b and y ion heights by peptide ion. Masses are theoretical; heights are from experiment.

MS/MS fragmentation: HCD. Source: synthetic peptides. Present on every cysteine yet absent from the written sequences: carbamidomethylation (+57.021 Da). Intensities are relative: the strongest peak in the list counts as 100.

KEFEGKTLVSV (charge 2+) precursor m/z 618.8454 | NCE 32
#1 m=118.086;h=15 = y1
#2 m=205.118;h=100 = y2
#3 m=258.145;h=18 = b2
#4 m=304.187;h=11 = y3
#5 m=360.190;h=1 = b6++
#6 m=405.213;h=16 = b3
#7 m=410.714;h=7 = b7++
#8 m=467.256;h=21 = b8++
#9 m=516.790;h=19 = b9++
#10 m=534.256;h=22 = b4
#11 m=560.306;h=11 = b10++
#12 m=591.277;h=14 = b5
#13 m=646.413;h=3 = y6
#14 m=703.435;h=14 = y7
#15 m=719.372;h=32 = b6
#16 m=820.420;h=11 = b7
#17 m=832.477;h=10 = y8
#18 m=933.504;h=25 = b8
#19 m=979.546;h=21 = y9
#20 m=1032.572;h=26 = b9
#21 m=1108.589;h=10 = y10
#22 m=1119.604;h=3 = b10

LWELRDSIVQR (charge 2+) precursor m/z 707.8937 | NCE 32
#1 m=175.119;h=76 = y1
#2 m=300.171;h=38 = b2
#3 m=303.178;h=9 = y2
#4 m=402.246;h=10 = y3
#5 m=429.213;h=20 = b3
#6 m=437.249;h=3 = y7++
#7 m=450.732;h=3 = b7++
#8 m=493.791;h=100 = y8++
#9 m=515.330;h=6 = y4
#10 m=542.297;h=2 = b4
#11 m=558.312;h=10 = y9++
#12 m=602.362;h=64 = y5
#13 m=651.352;h=11 = y10++
#14 m=698.398;h=10 = b5
#15 m=717.389;h=37 = y6
#16 m=813.425;h=42 = b6
#17 m=873.490;h=1 = y7
#18 m=900.457;h=13 = b7
#19 m=986.574;h=3 = y8
#20 m=1013.541;h=25 = b8
#21 m=1112.610;h=26 = b9
#22 m=1240.668;h=25 = b10

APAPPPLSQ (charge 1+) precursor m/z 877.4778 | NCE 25
#1 m=337.187;h=3 = b4
#2 m=434.240;h=3 = b5
#3 m=444.245;h=2 = y4
#4 m=541.298;h=15 = y5
#5 m=638.351;h=100 = y6
#6 m=644.377;h=5 = b7
#7 m=709.388;h=10 = y7
#8 m=731.409;h=6 = b8
#9 m=806.441;h=1 = y8

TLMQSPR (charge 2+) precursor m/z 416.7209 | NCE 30
#1 m=175.119;h=11 = y1
#2 m=215.139;h=22 = b2
#3 m=244.135;h=2 = y4++
#4 m=272.172;h=5 = y2
#5 m=309.655;h=3 = y5++
#6 m=359.204;h=14 = y3
#7 m=487.262;h=31 = y4
#8 m=618.303;h=100 = y5
#9 m=731.387;h=5 = y6

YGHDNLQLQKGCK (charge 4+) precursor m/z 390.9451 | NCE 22
#1 m=147.113;h=2 = y1
#2 m=237.093;h=4 = b4++
#3 m=246.634;h=2 = y4++
#4 m=294.114;h=3 = b5++
#5 m=307.143;h=2 = y2
#6 m=310.663;h=3 = y5++
#7 m=325.520;h=2 = y8+++
#8 m=350.656;h=3 = b6++
#9 m=358.151;h=2 = b3
#10 m=364.165;h=9 = y3
#11 m=367.205;h=30 = y6++
#12 m=414.685;h=4 = b7++
#13 m=431.234;h=18 = y7++
#14 m=447.563;h=3 = y11+++
#15 m=466.570;h=100 = y12+++
#16 m=471.227;h=1 = b8++
#17 m=473.178;h=2 = b4
#18 m=487.776;h=7 = y8++
#19 m=492.260;h=8 = y4
#20 m=544.798;h=4 = y9++
#21 m=587.221;h=7 = b5
#22 m=602.311;h=8 = y10++
#23 m=620.318;h=5 = y5
#24 m=700.305;h=5 = b6
#25 m=733.403;h=3 = y6
#26 m=828.363;h=2 = b7

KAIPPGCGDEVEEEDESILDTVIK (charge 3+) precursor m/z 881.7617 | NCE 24
#1 m=147.113;h=15 = y1
#2 m=200.139;h=5 = b2
#3 m=260.197;h=20 = y2
#4 m=313.223;h=100 = b3
#5 m=359.265;h=8 = y3
#6 m=410.276;h=6 = b4
#7 m=460.313;h=13 = y4
#8 m=513.240;h=6 = b10++
#9 m=562.774;h=13 = b11++
#10 m=575.340;h=30 = y5
#11 m=627.295;h=16 = b12++
#12 m=688.424;h=56 = y6
#13 m=691.816;h=9 = b13++
#14 m=756.338;h=15 = b14++
#15 m=781.403;h=7 = b8
#16 m=801.508;h=24 = y7
#17 m=813.851;h=12 = b15++
#18 m=878.373;h=23 = b16++
#19 m=888.540;h=46 = y8
#20 m=921.889;h=9 = b17++
#21 m=978.431;h=6 = b18++
#22 m=1017.583;h=12 = y9
#23 m=1025.472;h=17 = b10
#24 m=1034.973;h=5 = b19++
#25 m=1124.541;h=17 = b11
#26 m=1132.610;h=32 = y10
#27 m=1166.031;h=61 = y21++
#28 m=1192.544;h=5 = b22++
#29 m=1253.583;h=15 = b12
#30 m=1261.652;h=20 = y11
#31 m=1382.626;h=7 = b13
#32 m=1390.695;h=11 = y12
#33 m=1519.737;h=5 = y13

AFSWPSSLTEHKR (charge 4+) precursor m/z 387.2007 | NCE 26
#1 m=147.429;h=1 = y3+++
#2 m=175.119;h=24 = y1
#3 m=219.113;h=31 = b2
#4 m=220.640;h=11 = y3++
#5 m=303.214;h=12 = y2
#6 m=306.145;h=17 = b3
#7 m=335.685;h=36 = y5++
#8 m=352.193;h=44 = y9+++
#9 m=392.227;h=26 = y6++
#10 m=435.743;h=100 = y7++
#11 m=440.273;h=27 = y3
#12 m=479.259;h=94 = y8++
#13 m=527.786;h=93 = y9++
#14 m=569.315;h=30 = y4
#15 m=589.277;h=3 = b5
#16 m=620.825;h=6 = y10++
#17 m=664.341;h=3 = y11++
#18 m=670.363;h=66 = y5
#19 m=783.447;h=9 = y6
#20 m=870.479;h=9 = y7
#21 m=957.511;h=10 = y8
#22 m=1054.564;h=3 = y9

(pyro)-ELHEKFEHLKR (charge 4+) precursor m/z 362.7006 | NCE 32
#1 m=175.119;h=65 = y1
#2 m=207.111;h=3 = b5+++
#3 m=208.653;h=25 = y3++
#4 m=225.123;h=5 = b2
#5 m=277.182;h=57 = y4++
#6 m=303.214;h=100 = y2
#7 m=319.859;h=1 = y7+++
#8 m=341.703;h=20 = y5++
#9 m=344.835;h=2 = b8+++
#10 m=362.182;h=64 = b3
#11 m=362.873;h=2 = y8+++
#12 m=383.698;h=2 = b6++
#13 m=408.560;h=59 = y9+++
#14 m=415.238;h=52 = y6++
#15 m=416.298;h=86 = y3
#16 m=446.254;h=2 = y10+++
#17 m=448.219;h=4 = b7++
#18 m=479.285;h=9 = y7++
#19 m=491.225;h=18 = b4
#20 m=516.749;h=14 = b8++
#21 m=543.806;h=6 = y8++
#22 m=553.357;h=27 = y4
#23 m=612.336;h=1 = y9++
#24 m=619.320;h=3 = b5
#25 m=682.399;h=12 = y5
#26 m=766.388;h=3 = b6
#27 m=829.468;h=6 = y6
#28 m=895.431;h=2 = b7

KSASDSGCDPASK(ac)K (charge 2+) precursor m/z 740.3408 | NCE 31
#1 m=147.113;h=9 = y1
#2 m=216.134;h=5 = b2
#3 m=287.171;h=3 = b3
#4 m=317.218;h=18 = y2
#5 m=374.203;h=3 = b4
#6 m=404.250;h=19 = y3
#7 m=475.287;h=3 = y4
#8 m=489.230;h=16 = b5
#9 m=503.201;h=2 = b10++
#10 m=572.340;h=100 = y5
#11 m=576.262;h=3 = b6
#12 m=597.259;h=1 = y11++
#13 m=633.284;h=2 = b7
#14 m=667.288;h=2 = b13++
#15 m=687.367;h=5 = y6
#16 m=793.315;h=3 = b8
#17 m=847.398;h=4 = y7
#18 m=904.419;h=10 = y8
#19 m=908.341;h=68 = b9
#20 m=991.451;h=21 = y9
#21 m=1076.431;h=10 = b11
#22 m=1106.478;h=9 = y10
#23 m=1163.463;h=9 = b12
#24 m=1193.510;h=11 = y11
#25 m=1264.547;h=13 = y12
#26 m=1333.569;h=9 = b13
#27 m=1351.579;h=19 = y13

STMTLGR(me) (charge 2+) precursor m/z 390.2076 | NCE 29
#1 m=189.087;h=28 = b2
#2 m=189.135;h=13 = y1
#3 m=246.156;h=17 = y2
#4 m=296.168;h=1 = y5++
#5 m=359.240;h=32 = y3
#6 m=460.288;h=96 = y4
#7 m=591.328;h=100 = y5
#8 m=692.376;h=5 = y6

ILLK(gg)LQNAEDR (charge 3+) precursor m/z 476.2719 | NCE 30
#1 m=175.119;h=27 = y1
#2 m=227.175;h=53 = b2
#3 m=245.616;h=2 = y4++
#4 m=290.146;h=23 = y2
#5 m=340.259;h=5 = b3
#6 m=419.188;h=33 = y3
#7 m=423.209;h=2 = y7++
#8 m=490.226;h=45 = y4
#9 m=544.278;h=48 = y8++
#10 m=582.397;h=10 = b4
#11 m=600.820;h=54 = y9++
#12 m=604.269;h=53 = y5
#13 m=657.362;h=13 = y10++
#14 m=695.481;h=4 = b5
#15 m=732.327;h=50 = y6
#16 m=845.411;h=100 = y7
#17 m=1087.549;h=10 = y8